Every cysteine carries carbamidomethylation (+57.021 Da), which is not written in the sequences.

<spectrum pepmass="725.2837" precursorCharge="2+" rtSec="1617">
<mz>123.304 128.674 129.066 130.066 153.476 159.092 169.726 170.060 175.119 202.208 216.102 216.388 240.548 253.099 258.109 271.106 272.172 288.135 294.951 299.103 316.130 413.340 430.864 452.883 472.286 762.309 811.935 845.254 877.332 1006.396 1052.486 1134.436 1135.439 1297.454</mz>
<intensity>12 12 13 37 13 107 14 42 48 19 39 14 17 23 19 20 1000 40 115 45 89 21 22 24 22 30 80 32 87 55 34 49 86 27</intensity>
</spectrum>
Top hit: WEQEDEDMDPR (99%)
Modified residues: none
Molecular formula: C59H84N16O25S
Monoisotopic mass: 1448.5514 Da
Error: +1.0 ppm
Explained intensity: 64%
Backbone bonds with an ion: 5 of 10
Protein: RNA polymerase II elongation factor ELL3 (ELL3, Q9HB65)
Position in protein: 255-265
Taxon: Homo sapiens
Observed mass: 1448.553 Da
Identified fragments: {"175.12": "y1+", "272.17": "y2+", "762.31": "y6+", "877.33": "y7+", "1134.44": "y9+", "316.13": "b2+", "288.14": "a2+", "258.11": "int EQ", "159.09": "immonium W"}

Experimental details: Sample origin: Homo sapiens. Ions fragmented via HCD.